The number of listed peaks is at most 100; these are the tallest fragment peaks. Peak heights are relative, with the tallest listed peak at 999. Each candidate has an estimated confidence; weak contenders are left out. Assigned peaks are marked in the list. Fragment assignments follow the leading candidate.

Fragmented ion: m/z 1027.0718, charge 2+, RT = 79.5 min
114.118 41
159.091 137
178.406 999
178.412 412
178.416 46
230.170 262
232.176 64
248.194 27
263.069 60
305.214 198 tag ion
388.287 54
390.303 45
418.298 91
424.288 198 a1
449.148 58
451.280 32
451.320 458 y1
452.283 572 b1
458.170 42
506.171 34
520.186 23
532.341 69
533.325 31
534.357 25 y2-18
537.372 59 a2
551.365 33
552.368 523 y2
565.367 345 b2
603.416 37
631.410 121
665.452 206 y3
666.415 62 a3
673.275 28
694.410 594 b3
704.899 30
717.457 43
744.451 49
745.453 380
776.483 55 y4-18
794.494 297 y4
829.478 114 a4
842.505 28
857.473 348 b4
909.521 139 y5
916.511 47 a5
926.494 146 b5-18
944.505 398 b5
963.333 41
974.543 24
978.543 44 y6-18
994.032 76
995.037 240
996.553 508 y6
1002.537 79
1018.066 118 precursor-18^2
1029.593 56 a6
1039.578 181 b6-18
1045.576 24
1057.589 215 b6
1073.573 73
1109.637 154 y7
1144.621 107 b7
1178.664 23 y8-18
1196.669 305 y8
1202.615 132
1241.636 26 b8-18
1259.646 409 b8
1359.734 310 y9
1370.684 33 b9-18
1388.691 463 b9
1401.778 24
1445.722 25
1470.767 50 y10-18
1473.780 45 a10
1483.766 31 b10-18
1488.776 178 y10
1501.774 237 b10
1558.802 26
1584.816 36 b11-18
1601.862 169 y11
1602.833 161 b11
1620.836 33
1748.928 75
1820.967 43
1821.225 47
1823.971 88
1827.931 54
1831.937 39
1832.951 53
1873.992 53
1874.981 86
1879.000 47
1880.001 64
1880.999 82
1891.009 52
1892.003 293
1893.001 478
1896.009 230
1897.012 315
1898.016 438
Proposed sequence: (+304.21)-FLEYSISDEITK(+304.21)
Chance of being right: 0.99
Mods: a TMTpro tag on the N-terminus and a TMTpro tag on K12 | Monoisotopic mass: 2052.1276 Da | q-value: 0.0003 | Taxon: Homo sapiens | Residues whose order the peaks leave open: none

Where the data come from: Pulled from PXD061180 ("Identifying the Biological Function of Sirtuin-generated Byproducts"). The biological source of the sample is Homo sapiens. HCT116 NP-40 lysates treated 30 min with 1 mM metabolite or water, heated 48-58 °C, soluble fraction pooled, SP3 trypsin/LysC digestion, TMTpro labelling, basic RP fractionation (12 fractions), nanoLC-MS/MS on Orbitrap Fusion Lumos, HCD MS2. Conditions of this sample: strain: HCT116; material: cell lysate; extract: soluble fraction after 48-58 °C heat gradient; multiplexed treatments: water control, O-acetyl-ADP-ribose, ADP-ribose, nicotinamide, NAD, AMP (1 mM each). The sample was digested using trypsin. Instrument: Orbitrap Fusion Lumos (fragmentation by HCD).